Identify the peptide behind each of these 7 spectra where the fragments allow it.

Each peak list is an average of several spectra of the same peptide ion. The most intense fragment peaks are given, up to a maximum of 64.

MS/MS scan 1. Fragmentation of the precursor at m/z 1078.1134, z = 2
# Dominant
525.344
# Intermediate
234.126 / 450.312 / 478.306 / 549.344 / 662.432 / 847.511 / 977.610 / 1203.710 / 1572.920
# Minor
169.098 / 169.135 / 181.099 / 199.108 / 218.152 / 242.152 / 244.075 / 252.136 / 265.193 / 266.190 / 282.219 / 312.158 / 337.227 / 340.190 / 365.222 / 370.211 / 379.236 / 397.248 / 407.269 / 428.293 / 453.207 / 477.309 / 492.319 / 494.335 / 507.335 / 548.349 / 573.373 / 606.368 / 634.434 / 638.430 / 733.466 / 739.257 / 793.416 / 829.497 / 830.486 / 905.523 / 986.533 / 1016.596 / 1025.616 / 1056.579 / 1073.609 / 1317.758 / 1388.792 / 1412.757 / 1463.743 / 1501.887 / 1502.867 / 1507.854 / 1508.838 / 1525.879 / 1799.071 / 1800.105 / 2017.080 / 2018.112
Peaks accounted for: y2 = 218.152 | y4 = 428.293 | y5 = 525.344 | y6 = 638.430 | y9 = 977.610 | y11 = 1203.710 | y12 = 1317.758 | y13 = 1388.792 | y14 = 1501.887 | y15 = 1572.920 | y17 = 1799.071 | b2 = 169.098 | int. PEI = 340.190 | int. ALAN = 370.211 | int. PPLA = 379.236 | int. PEPE = 453.207 | y14 isotope = 1502.867
Call: APM[Carbamidomethyl]ILALANPEPEILPPLAK
Certainty: 80%
Other contenders: [Carbamidomethyl]-APMILALANPEPEILPPLAK (confidence 15%)
The site of the modification is ambiguous.
Species: Escherichia coli

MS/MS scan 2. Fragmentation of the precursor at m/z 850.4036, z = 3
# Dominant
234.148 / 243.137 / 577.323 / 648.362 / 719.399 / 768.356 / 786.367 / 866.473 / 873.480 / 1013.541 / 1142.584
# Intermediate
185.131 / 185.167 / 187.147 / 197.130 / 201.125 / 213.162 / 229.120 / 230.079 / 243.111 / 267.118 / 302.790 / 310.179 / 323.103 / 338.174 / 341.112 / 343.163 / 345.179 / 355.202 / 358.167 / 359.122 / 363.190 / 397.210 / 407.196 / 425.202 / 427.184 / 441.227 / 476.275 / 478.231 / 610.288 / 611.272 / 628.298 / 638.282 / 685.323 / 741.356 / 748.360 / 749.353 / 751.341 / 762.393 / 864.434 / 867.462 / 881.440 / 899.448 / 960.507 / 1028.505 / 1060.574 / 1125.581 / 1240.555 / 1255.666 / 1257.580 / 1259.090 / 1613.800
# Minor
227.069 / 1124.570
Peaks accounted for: y2 = 234.148 | y3 = 363.190 | y4 = 476.275 | y5 = 577.323 | y6 = 648.362 | y7 = 719.399 | y8 = 866.473 | y9 = 1013.541 | y10 = 1142.584 | y11 = 1255.666 | y14 = 1613.800 | y3-H2O = 345.179 | y10-H2O = 1124.570 | int. EDN-H2O = 341.112 | int. DNI = 343.163 | int. IED = 358.167 | int. EDN = 359.122 | y8 isotope = 867.462
Call: M[Oxidation]TLSTDGTIEDNIEFFAATIESK
Certainty: 99%
Chemical formula: C110H173N25O42S

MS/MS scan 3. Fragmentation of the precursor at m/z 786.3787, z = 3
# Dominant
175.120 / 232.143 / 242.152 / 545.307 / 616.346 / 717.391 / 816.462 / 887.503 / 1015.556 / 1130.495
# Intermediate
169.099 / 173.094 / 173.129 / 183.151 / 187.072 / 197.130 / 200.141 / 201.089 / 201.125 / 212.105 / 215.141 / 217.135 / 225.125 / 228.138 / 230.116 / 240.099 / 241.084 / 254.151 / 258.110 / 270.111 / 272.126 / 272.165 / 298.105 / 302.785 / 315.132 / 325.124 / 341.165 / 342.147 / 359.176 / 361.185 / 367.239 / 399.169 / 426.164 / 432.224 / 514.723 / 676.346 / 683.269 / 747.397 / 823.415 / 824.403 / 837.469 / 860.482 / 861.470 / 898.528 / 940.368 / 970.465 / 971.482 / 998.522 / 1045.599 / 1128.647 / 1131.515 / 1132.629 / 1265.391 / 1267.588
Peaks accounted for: y1 = 175.120 | y2 = 232.143 | y3 = 361.185 | y4 = 432.224 | y5 = 545.307 | y6 = 616.346 | y7 = 717.391 | y8 = 816.462 | y9 = 887.503 | y10 = 1015.556 | y11 = 1128.647 | b1 = 187.072 | y10-NH3 = 998.522 | b2-H2O = 298.105 | b3-H2O = 426.164 | b5-H2O = 683.269 | b7-H2O = 940.368 | int. AEG-H2O = 240.099 | int. AVT-H2O = 254.151 | int. AEG = 258.110 | int. EAA = 272.126 | int. AVT = 272.165
Call: [Carboxymethyl]-QEQQEQEAAELQAVTAIAEGR
Certainty: 99%
Chemical formula: C96H157N29O40 | Species: Escherichia coli

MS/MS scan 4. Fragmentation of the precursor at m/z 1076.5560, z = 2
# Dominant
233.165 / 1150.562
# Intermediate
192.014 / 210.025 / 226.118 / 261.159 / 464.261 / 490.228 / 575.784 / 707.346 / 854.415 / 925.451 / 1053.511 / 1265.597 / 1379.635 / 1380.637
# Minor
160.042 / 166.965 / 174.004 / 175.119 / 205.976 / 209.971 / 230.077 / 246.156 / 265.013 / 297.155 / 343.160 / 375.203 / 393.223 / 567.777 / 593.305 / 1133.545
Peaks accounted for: y1 = 175.119 | y2 = 246.156 | y3 = 393.223 | y4 = 464.261 | y5 = 593.305 | y6 = 707.346 | y7 = 854.415 | y8 = 925.451 | y9 = 1053.511 | y10 = 1150.562 | y10++ = 575.784 | y11 = 1265.597 | y12 = 1379.635 | y10-NH3 = 1133.545 | int. PQ = 226.118 | int. ND = 230.077 | int. FL-CO = 233.165 | int. FL = 261.159 | int. PQA = 297.155 | int. LND = 343.160 | int. FLN = 375.203 | int. FLND = 490.228 | y12 isotope = 1380.637
Call: ISRRFLNDPQAFNEAFAR
Certainty: 99%
Chemical formula: C96H146N30O27 | Species: Escherichia coli

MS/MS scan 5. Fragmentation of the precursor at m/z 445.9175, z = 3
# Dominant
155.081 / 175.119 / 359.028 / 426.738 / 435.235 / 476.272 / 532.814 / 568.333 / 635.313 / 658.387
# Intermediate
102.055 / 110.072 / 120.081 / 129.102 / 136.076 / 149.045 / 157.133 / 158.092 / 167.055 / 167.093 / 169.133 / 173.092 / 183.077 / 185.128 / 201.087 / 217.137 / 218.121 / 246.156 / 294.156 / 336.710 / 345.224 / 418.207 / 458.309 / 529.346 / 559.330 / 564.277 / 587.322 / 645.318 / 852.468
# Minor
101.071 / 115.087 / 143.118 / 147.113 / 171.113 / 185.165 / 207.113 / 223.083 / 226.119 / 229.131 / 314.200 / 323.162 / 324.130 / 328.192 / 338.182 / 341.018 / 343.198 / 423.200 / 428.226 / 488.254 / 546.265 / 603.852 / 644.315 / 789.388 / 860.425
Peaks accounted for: y1 = 175.119 | y2 = 246.156 | y3 = 345.224 | y4 = 458.309 | y5 = 529.346 | y6 = 658.387 | y7 = 852.468 | y7++ = 426.738 | y8++ = 476.272 | y9++ = 532.814 | y10++ = 568.333 | y11++ = 603.852 | b2 = 201.087 | y1-NH3 = 158.092 | y2-NH3 = 229.131 | y10-H2O++ = 559.330 | b2-H2O = 183.077 | b7-H2O = 789.388 | b8-H2O = 860.425 | a1 = 102.055 | a2 = 173.092 | int. VA-CO = 143.118 | int. AL-CO = 157.133 | int. VA = 171.113 | int. AL = 185.128 | int. VH[Carbamidomethyl] = 294.156 | int. H[Carbamidomethyl]E = 324.130 | int. VH[Carbamidomethyl]E = 423.200 | imm H = 110.072
Call: EAALVH[Carbamidomethyl]EALVAR
Certainty: 99%
Chemical formula: C58H98N18O18 | Species: Escherichia coli

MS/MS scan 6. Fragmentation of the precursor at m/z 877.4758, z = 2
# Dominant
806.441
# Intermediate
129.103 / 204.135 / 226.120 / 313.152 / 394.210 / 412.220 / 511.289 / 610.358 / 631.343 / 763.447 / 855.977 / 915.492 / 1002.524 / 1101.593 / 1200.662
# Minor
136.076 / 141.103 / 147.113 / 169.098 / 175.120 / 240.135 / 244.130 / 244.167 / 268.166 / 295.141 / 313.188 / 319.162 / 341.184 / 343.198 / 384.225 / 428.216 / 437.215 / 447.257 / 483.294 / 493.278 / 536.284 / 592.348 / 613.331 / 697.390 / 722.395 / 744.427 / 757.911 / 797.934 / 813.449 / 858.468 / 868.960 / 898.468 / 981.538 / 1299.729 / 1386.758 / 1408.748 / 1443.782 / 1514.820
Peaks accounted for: y1 = 147.113 | y2 = 204.135 | y3 = 319.162 | y4 = 447.257 | y6 = 631.343 | y7 = 744.427 | y8 = 858.468 | y9 = 915.492 | y10 = 1002.524 | y11 = 1101.593 | y12 = 1200.662 | y13 = 1299.729 | y14 = 1386.758 | y15 = 1443.782 | y15++ = 722.395 | y16 = 1514.820 | y16++ = 757.911 | y17++ = 806.441 | b2 = 240.135 | y1-H2O = 129.103 | y6-H2O = 613.331 | y9-NH3 = 898.468 | y17-NH3++ = 797.934 | b5-H2O = 437.215 | b6-H2O = 536.284 | precursor-NH3++ = 868.960 | int. PA-CO = 141.103 | int. PA = 169.098 | int. PAG = 226.120 | int. KD = 244.130 | int. PAGS = 313.152 | int. PSK = 313.188 | int. GSVV = 343.198 | int. NLPS = 412.220 | int. PSKD = 428.216 | int. PAGSVV = 511.289
Call: [Carbamyl]-VPAGSVVVSGNLPSKDGK
Certainty: 99%
Chemical formula: C75H128N22O26 | Species: Escherichia coli

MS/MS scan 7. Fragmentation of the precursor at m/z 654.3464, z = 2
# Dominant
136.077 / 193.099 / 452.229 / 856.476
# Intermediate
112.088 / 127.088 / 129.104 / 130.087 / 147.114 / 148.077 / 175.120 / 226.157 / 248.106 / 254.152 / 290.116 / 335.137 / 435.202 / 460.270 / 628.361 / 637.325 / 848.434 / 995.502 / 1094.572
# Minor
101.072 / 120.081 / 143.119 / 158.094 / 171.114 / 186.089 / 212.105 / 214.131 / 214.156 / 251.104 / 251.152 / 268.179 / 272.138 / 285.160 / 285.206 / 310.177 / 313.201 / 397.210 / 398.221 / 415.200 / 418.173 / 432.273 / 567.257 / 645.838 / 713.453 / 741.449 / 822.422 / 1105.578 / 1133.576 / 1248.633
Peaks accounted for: y1 = 175.120 | y3 = 452.229 | y4 = 567.257 | y7 = 848.434 | y8 = 995.502 | y9 = 1094.572 | b1 = 214.131 | b2 = 313.201 | b3 = 460.270 | b5 = 628.361 | b6 = 741.449 | b7 = 856.476 | b9 = 1133.576 | y1-NH3 = 158.094 | y2-NH3 = 272.138 | y3-NH3 = 435.202 | a2 = 285.206 | a3 = 432.273 | a6 = 713.453 | a9 = 1105.578 | precursor-NH3++ = 645.838 | int. PAID = 397.210 | imm R-NH3 = 112.088 | imm F = 120.081 | imm Y = 136.077
Call: [Carbamidomethyl]-RVFPAIDYNR
Certainty: 99%
Chemical formula: C59H90N18O16 | Species: Escherichia coli

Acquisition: The sample under study is from Escherichia coli. Fragmentation = HCD.